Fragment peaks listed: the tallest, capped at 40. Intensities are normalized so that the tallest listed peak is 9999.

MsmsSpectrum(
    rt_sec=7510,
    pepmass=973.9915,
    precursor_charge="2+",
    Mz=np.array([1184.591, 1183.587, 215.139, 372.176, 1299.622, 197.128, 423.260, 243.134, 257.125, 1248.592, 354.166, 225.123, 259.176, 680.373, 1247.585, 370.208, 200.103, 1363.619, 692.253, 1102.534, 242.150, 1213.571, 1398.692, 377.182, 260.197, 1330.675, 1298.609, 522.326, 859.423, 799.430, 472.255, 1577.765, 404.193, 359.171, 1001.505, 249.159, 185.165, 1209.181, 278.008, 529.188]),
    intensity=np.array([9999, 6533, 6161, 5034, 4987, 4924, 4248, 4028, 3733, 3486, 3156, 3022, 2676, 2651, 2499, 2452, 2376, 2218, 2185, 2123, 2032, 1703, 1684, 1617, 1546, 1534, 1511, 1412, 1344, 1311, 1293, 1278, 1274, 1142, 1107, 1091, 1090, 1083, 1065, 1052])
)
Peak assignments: 260.20 [y2] | 423.26 [y3] | 522.33 [y4] | 799.43 [y6] | 1001.51 [y8] | 1102.53 [y9] | 1577.77 [y13] | 242.15 [b3] | 370.21 [b4] | 1213.57 [y10-NH3]
Plausible peptides:
1. LGAQFTVQTSDNYVYLK (prob. 0.90)
Modifications: none
Calculated mass: 1945.9785 Da
Precursor mass error: -5.2 ppm
Share of listed intensity explained: 18%
Bond coverage: 8 of 16
Observed mass: 1945.968 Da
Residues the ladder does not order: L1-A3, F5-Q8, S10-D11, N12-Y13, L16-K17

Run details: The origin of the sample is Chlorobaculum tepidum TLS. Experimental condition: material: whole cell lysate; time: 40 hours post incubation. The peptides come from proteins digested with trypsin. Acquired with HCD fragmentation.